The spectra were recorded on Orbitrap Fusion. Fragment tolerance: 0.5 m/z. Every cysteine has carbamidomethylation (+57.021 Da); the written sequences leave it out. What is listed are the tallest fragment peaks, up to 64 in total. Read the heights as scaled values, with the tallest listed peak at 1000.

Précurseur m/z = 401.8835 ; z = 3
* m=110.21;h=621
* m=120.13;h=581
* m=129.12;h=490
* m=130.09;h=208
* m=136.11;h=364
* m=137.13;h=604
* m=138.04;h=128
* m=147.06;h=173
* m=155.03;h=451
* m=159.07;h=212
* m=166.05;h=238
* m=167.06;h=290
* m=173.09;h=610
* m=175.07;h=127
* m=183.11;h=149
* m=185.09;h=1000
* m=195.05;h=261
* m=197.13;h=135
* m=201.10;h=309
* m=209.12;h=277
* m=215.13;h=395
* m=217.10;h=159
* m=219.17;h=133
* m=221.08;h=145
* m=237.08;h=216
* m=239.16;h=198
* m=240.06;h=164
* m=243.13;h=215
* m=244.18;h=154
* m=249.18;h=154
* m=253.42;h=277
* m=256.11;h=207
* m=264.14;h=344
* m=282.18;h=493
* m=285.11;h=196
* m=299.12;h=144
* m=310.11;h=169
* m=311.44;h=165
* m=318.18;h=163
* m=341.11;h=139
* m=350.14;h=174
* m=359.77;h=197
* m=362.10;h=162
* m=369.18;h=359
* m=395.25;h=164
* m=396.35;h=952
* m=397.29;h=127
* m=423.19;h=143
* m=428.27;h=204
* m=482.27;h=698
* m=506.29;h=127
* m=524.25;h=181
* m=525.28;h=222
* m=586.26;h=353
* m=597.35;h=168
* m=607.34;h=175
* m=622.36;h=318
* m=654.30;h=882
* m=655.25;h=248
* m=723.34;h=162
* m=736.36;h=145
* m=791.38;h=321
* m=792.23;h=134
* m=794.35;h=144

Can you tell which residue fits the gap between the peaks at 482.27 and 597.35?
The two peaks differ by 115.08; this matches aspartate (D), residue mass 115.03.

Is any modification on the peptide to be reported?
Affirmative: a heavy SILAC label on R11.

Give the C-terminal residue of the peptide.
Arginine (R).

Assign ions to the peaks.
imm(H) at 110.21, y_1-H2O at 167.06, a_2 at 173.09, y_1 at 185.09, b_2 at 201.10, y_2-H2O at 264.14, y_2 at 282.18, y_5²⁺ at 299.12, y_3 at 369.18, b_4-H2O at 395.25, y_7²⁺ at 396.35, y_4 at 482.27, y_5 at 597.35, b_6 at 607.34, y_6 at 654.30, y_6 13C at 655.25, y_7 at 791.38, y_7 13C at 792.23

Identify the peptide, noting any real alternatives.
AEIVHGDLSPR(+10) (99%)